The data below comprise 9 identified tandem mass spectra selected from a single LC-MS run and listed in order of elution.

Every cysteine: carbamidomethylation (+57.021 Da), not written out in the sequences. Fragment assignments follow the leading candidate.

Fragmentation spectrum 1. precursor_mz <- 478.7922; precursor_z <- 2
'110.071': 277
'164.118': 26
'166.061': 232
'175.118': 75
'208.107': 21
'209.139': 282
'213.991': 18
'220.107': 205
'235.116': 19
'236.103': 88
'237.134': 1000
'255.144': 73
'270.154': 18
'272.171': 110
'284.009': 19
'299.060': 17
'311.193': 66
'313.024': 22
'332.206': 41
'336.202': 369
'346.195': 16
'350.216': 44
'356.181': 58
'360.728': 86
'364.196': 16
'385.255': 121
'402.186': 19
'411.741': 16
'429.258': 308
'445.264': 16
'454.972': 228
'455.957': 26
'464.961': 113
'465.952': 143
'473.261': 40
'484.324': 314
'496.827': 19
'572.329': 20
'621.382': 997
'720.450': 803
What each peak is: 110.071 (imm(H)); 175.118 (y_1); 209.139 (a_2); 237.134 (b_2); 255.144 (y_2-NH3); 272.171 (y_2); 311.193 (y_5²⁺); 336.202 (b_3); 350.216 (internal HVL); 360.728 (y_6²⁺); 385.255 (y_3); 429.258 (y_7²⁺); 445.264 (a_4); 473.261 (b_4); 484.324 (y_4); 572.329 (b_5); 621.382 (y_5); 720.450 (y_6)
Best candidate: VHVHVLPR
Reliability: 0.99
Backbone bonds with an ion: 7 of 7

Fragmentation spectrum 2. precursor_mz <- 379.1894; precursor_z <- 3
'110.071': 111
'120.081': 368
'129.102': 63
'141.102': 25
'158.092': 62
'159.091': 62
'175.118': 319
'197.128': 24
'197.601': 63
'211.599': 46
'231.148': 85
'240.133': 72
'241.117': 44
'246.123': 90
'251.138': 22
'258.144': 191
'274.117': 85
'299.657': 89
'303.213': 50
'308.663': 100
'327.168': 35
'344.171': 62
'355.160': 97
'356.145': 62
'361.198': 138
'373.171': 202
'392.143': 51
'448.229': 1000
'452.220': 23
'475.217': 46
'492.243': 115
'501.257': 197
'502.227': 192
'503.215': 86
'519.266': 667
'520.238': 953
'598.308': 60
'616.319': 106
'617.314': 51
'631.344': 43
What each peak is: 120.081 (imm(F)); 158.092 (y_1-NH3); 159.091 (imm(W)); 175.118 (y_1); 240.133 (b_2-H2O); 241.117 (b_2-NH3); 246.123 (internal SW-CO); 258.144 (b_2); 274.117 (internal SW); 299.657 (y_5-H2O²⁺); 308.663 (y_5²⁺); 344.171 (y_2-NH3); 355.160 (b_3-H2O); 356.145 (b_3-NH3); 361.198 (y_2); 373.171 (b_3); 392.143 (internal EDF); 448.229 (y_3); 492.243 (a_4); 501.257 (y_4-H2O); 502.227 (b_4-H2O); 503.215 (b_4-NH3); 519.266 (y_4); 520.238 (b_4); 598.308 (y_5-H2O); 616.319 (y_5)
Best candidate: KEDFPASWR
Reliability: 0.99
Backbone bonds with an ion: 7 of 8

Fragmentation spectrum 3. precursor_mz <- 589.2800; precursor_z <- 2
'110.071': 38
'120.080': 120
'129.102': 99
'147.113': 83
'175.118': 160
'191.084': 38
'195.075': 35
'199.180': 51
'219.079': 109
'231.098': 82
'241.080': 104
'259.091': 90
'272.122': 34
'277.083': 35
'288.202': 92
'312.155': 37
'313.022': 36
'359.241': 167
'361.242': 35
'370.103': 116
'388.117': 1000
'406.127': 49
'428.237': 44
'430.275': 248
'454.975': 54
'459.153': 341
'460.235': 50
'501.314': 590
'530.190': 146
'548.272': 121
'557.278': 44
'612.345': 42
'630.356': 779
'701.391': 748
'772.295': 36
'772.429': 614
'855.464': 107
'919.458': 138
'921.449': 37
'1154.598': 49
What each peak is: 175.118 (y_1); 191.084 (internal M(ox)A-CO); 219.079 (internal M(ox)A); 231.098 (a_2); 241.080 (b_2-H2O); 259.091 (b_2); 272.122 (internal AAE); 277.083 (internal EM(ox)); 288.202 (y_2); 359.241 (y_3); 388.117 (b_3-H2O); 406.127 (b_3); 428.237 (y_9-CH4SO²⁺); 430.275 (y_4); 459.153 (b_4-H2O); 460.235 (y_9²⁺); 501.314 (y_5); 530.190 (b_5-H2O); 557.278 (prec-CH4SO²⁺); 612.345 (y_6-H2O); 630.356 (y_6); 701.391 (y_7); 772.429 (y_8); 855.464 (y_9-CH4SO); 919.458 (y_9)
Best candidate: EEM(ox)AAEAAALR
Reliability: 0.99
Backbone bonds with an ion: 9 of 10

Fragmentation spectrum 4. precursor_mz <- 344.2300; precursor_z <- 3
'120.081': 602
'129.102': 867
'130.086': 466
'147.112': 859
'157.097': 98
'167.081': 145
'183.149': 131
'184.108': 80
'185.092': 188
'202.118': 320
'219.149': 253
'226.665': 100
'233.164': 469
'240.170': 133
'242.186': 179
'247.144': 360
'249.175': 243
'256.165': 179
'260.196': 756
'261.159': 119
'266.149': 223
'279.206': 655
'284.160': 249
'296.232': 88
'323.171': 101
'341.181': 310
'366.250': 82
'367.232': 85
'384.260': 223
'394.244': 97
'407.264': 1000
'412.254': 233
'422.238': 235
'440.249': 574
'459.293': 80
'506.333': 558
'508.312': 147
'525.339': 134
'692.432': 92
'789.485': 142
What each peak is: 120.081 (imm(F)); 129.102 (y_1-H2O); 130.086 (y_1-NH3); 147.112 (y_1); 157.097 (internal PS-CO); 167.081 (internal PS-H2O); 185.092 (internal PS); 219.149 (internal VF-CO); 233.164 (internal FL-CO); 242.186 (b_2); 247.144 (internal VF); 260.196 (y_2); 261.159 (internal FL); 266.149 (internal PSV-H2O); 284.160 (internal PSV); 407.264 (y_3); 412.254 (internal KPSV); 459.293 (y_8²⁺); 506.333 (y_4); 508.312 (b_5-NH3); 525.339 (b_5); 692.432 (y_6); 789.485 (y_7)
Best candidate: IKPSVVFLK
Reliability: 0.90
Backbone bonds with an ion: 7 of 8

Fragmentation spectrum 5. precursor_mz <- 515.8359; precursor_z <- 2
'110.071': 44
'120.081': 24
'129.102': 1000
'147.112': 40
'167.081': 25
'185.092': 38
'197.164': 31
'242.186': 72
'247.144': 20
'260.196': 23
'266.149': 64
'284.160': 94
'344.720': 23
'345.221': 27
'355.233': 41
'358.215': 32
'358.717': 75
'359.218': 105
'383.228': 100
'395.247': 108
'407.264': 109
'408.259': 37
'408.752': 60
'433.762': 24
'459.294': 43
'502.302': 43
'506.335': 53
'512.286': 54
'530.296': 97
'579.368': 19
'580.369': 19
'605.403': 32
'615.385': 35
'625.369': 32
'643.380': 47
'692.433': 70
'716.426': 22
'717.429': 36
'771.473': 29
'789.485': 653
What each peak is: 120.081 (imm(F)); 129.102 (y_1-H2O); 147.112 (y_1); 242.186 (b_2); 260.196 (y_2); 266.149 (internal PSV-H2O); 284.160 (internal PSV); 383.228 (internal PSVV); 395.247 (y_7²⁺); 407.264 (y_3); 408.259 (b_4-H2O); 459.294 (y_8²⁺); 506.335 (y_4); 530.296 (internal PSVVF); 605.403 (y_5); 643.380 (internal PSVVFL); 692.433 (y_6); 771.473 (b_7); 789.485 (y_7)
Best candidate: IKPSVVFLK
Reliability: 0.99
Backbone bonds with an ion: 8 of 8

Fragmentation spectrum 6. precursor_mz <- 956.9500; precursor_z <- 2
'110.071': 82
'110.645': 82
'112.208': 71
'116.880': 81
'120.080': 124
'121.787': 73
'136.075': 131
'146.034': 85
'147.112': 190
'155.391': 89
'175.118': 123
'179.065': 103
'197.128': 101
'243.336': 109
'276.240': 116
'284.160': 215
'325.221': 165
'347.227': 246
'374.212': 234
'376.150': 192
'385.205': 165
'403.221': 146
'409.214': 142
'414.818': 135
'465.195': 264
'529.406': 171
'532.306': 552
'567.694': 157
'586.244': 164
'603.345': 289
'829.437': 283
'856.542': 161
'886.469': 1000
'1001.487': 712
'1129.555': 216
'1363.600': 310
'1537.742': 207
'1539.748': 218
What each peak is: 120.080 (imm(F)); 147.112 (y_1); 284.160 (b_3-H2O); 347.227 (y_3); 385.205 (b_4-H2O); 403.221 (b_4); 532.306 (y_5); 603.345 (y_6); 829.437 (y_8); 886.469 (y_9); 1001.487 (y_10); 1129.555 (y_11); 1363.600 (y_13)
Best candidate: TSLTFSM(ox)QDGPEAGQTVK
Reliability: 0.99
Backbone bonds with an ion: 10 of 17

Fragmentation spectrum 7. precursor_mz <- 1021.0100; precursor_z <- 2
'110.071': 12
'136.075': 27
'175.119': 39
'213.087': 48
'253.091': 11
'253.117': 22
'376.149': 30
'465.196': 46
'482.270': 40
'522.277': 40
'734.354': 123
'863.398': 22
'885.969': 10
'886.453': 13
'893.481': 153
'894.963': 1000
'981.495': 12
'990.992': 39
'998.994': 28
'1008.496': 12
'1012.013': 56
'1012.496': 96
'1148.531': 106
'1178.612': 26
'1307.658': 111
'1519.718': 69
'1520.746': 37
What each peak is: 110.071 (imm(H)); 175.119 (y_1); 213.087 (internal PD); 253.091 (b_2); 482.270 (internal DLRP); 522.277 (b_4); 734.354 (b_6); 863.398 (b_7); 886.453 (y_15-NH3²⁺); 893.481 (y_7); 894.963 (y_15²⁺); 1012.496 (prec-NH3²⁺); 1148.531 (b_10); 1178.612 (y_10); 1307.658 (y_11)
Best candidate: HDLRPDEVADLFQTTQR
Reliability: 0.90
Backbone bonds with an ion: 6 of 16

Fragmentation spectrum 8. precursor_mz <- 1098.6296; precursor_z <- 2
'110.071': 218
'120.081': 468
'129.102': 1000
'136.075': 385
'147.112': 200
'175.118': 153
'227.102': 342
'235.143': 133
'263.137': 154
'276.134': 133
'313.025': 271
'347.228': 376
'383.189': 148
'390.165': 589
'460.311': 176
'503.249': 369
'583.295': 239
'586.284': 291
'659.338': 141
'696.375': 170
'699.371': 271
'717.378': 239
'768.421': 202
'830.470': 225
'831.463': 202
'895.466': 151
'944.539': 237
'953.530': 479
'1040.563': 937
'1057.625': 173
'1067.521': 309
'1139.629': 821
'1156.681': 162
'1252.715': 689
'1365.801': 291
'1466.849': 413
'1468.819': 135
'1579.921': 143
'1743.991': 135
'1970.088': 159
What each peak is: 129.102 (y_1-H2O); 136.075 (imm(Y)); 147.112 (y_1); 227.102 (internal PE); 347.228 (y_3); 390.165 (internal PEY); 460.311 (y_4); 503.249 (internal PEYL); 717.378 (internal PEYLTL); 831.463 (b_7); 944.539 (b_8); 953.530 (y_9); 1040.563 (y_10); 1057.625 (b_9); 1139.629 (y_11); 1156.681 (b_10); 1252.715 (y_12); 1365.801 (y_13); 1466.849 (y_14); 1579.921 (y_15)
Best candidate: VKPEYLTLLVSGTTAYISLK
Reliability: 0.99
Backbone bonds with an ion: 10 of 19

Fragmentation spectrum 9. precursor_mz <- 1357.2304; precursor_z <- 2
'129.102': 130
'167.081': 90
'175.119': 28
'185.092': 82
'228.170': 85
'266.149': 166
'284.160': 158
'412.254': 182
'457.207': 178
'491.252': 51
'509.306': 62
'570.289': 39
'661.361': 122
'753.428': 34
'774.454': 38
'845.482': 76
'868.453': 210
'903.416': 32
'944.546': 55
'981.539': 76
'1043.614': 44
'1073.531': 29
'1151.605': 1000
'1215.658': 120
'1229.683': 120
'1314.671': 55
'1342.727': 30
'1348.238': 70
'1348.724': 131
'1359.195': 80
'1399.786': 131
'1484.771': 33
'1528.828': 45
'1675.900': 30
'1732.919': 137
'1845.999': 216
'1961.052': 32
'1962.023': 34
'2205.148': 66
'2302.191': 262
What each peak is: 167.081 (b_2-H2O); 175.119 (y_1); 185.092 (b_2); 228.170 (internal VK); 266.149 (b_3-H2O); 284.160 (b_3); 412.254 (b_4); 457.207 (internal PPFD); 491.252 (y_5); 509.306 (b_5); 570.289 (internal PPFDI); 661.361 (y_7); 753.428 (b_7); 845.482 (y_9); 868.453 (b_8); 944.546 (y_10); 981.539 (b_9); 1043.614 (y_11); 1151.605 (y_23²⁺); 1215.658 (y_24²⁺); 1229.683 (y_13); 1314.671 (b_12); 1348.724 (prec-NH3²⁺); 1399.786 (y_15); 1484.771 (b_14); 1528.828 (y_16); 1675.900 (y_17); 1732.919 (y_18); 1845.999 (y_19); 2205.148 (y_22); 2302.191 (y_23)
Best candidate: PSVKPPFDIGFEGIGEVVALGLSASAR
Reliability: 0.99
Backbone bonds with an ion: 17 of 26

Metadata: Sample origin: Homo sapiens. Fragmented by HCD.